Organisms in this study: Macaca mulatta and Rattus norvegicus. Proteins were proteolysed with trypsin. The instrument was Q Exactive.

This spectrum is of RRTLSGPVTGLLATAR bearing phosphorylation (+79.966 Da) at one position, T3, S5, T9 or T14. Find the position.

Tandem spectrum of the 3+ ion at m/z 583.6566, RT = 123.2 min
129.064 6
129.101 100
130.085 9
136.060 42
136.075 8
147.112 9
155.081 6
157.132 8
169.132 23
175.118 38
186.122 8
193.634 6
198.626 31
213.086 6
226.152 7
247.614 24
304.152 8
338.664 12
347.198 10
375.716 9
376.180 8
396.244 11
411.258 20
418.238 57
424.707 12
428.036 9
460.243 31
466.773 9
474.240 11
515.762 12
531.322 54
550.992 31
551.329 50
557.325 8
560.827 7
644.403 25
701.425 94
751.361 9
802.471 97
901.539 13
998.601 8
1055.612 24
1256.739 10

The fragment evidence, b3^2 at 247.614 and b4^2 at 304.152, agrees with T3 but not with S5. T3 accounts for b3^2 at 247.614, y8 at 802.471 and y11 at 1055.612, which T9 cannot do. y4 at 418.238, y7 at 701.425 and y8 at 802.471 can be explained by T3 but not by T14. T3 is the modified position, so the peptide reads RRT[Phospho]LSGPVTGLLATAR.

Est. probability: 0.98
Ion assignments: 175.118 (y1); 347.198 (y3); 418.238 (y4); 531.322 (y5); 644.403 (y6); 701.425 (y7); 802.471 (y8); 901.539 (y9); 998.601 (y10); 1055.612 (y11); 247.614 (b3^2); 304.152 (b4^2); 751.361 (b6); 376.180 (b6^2); 424.707 (b7^2); 474.240 (b8^2); 396.244 (b3-98); 198.626 (b3-98^2); 338.664 (b5-18^2); 375.716 (b7-98^2); 515.762 (b9-18^2); 560.827 (b11-98^2); 550.992 (p-98^3); 155.081 (internal-GP); 551.329 (p-98^3 isotope)